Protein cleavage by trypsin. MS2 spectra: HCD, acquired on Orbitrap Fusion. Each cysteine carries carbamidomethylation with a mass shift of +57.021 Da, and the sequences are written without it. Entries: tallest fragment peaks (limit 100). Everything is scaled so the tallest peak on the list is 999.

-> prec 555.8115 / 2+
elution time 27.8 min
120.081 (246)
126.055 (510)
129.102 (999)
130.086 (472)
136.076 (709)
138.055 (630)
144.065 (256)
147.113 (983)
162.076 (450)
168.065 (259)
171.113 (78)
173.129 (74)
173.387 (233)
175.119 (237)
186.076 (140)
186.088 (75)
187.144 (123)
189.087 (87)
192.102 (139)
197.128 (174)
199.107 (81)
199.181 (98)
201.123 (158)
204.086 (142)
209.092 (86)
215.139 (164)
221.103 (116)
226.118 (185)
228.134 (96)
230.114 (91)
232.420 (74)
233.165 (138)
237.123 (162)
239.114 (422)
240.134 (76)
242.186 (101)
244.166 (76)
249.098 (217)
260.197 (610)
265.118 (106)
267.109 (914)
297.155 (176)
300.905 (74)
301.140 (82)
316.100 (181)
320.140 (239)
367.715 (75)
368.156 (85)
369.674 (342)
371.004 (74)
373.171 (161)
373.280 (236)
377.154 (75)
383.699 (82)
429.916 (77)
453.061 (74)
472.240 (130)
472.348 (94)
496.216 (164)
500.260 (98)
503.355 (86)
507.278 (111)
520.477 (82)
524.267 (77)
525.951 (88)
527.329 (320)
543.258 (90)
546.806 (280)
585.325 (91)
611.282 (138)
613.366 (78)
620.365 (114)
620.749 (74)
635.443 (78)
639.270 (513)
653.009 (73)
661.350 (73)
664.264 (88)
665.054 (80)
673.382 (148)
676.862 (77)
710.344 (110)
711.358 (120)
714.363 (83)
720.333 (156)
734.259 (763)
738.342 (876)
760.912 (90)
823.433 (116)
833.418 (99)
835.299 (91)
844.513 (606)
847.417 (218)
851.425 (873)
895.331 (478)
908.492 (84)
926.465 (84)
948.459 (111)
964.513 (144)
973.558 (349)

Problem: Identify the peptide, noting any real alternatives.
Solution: HETQE[+14.0157]VLIK (fairly confident, 90%)

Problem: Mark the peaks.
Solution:
  147.113 y1
  260.197 y2
  373.280 y3
  472.348 y4
  844.513 y7
  973.558 y8
  267.109 b2
  368.156 b3
  496.216 b4
  639.270 b5
  320.140 b5++
  738.342 b6
  369.674 b6++
  851.425 b7
  964.513 b8
  129.102 y1-H2O
  130.086 y1-NH3
  242.186 y2-H2O
  249.098 b2-H2O
  720.333 b6-H2O
  833.418 b7-H2O
  239.114 a2
  611.282 a5
  710.344 a6
  823.433 a7
  546.806 prec-H2O++
  373.171 int(TQE[+14.0157])
  472.240 int(TQE[+14.0157]V)